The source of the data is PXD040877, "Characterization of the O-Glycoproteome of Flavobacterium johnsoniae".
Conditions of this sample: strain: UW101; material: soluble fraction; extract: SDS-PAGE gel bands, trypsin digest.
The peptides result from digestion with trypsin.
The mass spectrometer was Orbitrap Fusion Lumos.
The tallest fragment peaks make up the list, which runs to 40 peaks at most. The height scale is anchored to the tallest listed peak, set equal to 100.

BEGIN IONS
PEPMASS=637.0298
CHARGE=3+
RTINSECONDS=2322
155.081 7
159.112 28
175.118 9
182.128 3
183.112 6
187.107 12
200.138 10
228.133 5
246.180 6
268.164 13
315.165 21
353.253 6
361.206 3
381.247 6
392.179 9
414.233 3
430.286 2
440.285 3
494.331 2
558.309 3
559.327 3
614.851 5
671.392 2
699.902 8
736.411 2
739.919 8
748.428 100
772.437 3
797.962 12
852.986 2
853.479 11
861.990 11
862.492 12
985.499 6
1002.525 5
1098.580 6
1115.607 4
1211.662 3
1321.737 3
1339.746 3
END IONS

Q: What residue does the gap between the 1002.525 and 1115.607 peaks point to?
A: The residue matching the gap of 113.082 is leucine or isoleucine (L/I), residue mass 113.084.

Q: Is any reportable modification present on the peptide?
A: No, none.

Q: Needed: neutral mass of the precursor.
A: In daltons, 1908.068, from (m/z − 1.00728) × 3.

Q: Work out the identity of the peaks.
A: 175.12 [y1 +R], 430.29 [y3 +VR], 559.33 [y4 +E], 1002.53 [y8], 1115.61 [y9 +L], 558.31 [y9 2+], 614.85 [y10 2+ +I], 671.39 [y11 2+ +L], 699.90 [y12 2+ +G], 748.43 [y13 2+ +P], 797.96 [y14 2+ +V], 861.99 [y15 2+ +Q], 187.11 [b2 +SV], 315.17 [b3 +Q], 414.23 [b4 +V], 985.50 [y8-NH3], 1098.58 [y9-NH3], 1211.66 [y10-NH3], 739.92 [y13-NH3 2+], 852.99 [y15-H2O 2+], 853.48 [y15-NH3 2+], 159.11 [a2], 155.08 [internal PG], 200.14 [internal VQ-CO], 228.13 [internal VQ], 268.16 [internal PGL], 381.25 [internal PGLI], 494.33 [internal PGLIL], 862.49 [y15 2+ iso1]

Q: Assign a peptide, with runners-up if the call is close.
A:
1. SVQVPGLILSNLEEVRR, confident

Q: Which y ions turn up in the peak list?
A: y1, y3, y4, y8, y9, y10, y11, y12, y13, y14 and y15.

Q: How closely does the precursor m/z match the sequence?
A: The calculated value is m/z 637.0337, and the resulting error is -6.1 ppm.

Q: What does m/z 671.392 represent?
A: The peak at m/z 671.392 belongs to y11 2+, i.e. the last 11 residues (LILSNLEEVRR), charge 2+.